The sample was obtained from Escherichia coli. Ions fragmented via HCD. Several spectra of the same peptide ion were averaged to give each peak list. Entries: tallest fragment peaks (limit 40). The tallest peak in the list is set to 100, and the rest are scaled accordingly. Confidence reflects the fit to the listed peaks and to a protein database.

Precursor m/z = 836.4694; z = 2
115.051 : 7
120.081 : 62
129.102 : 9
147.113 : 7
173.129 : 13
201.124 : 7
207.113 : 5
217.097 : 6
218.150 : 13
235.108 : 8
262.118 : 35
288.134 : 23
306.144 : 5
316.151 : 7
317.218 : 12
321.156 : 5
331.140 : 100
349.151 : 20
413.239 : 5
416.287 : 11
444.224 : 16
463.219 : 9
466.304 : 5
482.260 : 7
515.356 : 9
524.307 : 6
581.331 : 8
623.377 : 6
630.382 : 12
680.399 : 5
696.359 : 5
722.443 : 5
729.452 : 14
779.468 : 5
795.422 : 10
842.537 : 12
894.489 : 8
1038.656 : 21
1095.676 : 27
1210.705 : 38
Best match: [Carbamyl]-AFSIDGPVLVDVVVAK
How sure: 99%
PTMs: carbamylation on the N-terminus
Chemical formula: C77H126N18O23
Cleavages seen: 14 of 15
Protein: Pyruvate dehydrogenase [ubiquinone] (poxB, P07003)
Residues the ladder does not order: P7-V8
Fragment annotation: b1 115.05 | imm. F 120.08 | y1-H2O 129.10 | y1 147.11 | y2-NH3 201.12 | int FS-CO 207.11 | int FS-H2O 217.10 | y2 218.15 | int FS 235.11 | b2 262.12 | int SID 316.15 | y3 317.22 | a3 321.16 | b3-H2O 331.14 | b3 349.15 | int VDVV 413.24 | y4 416.29 | b4-H2O 444.22 | int FSID 463.22 | y5 515.36 | int PVLVD 524.31 | int PVLVDV 623.38 | y6 630.38 | y7 729.45 | y8 842.54 | y10 1038.66 | y11 1095.68 | y12 1210.71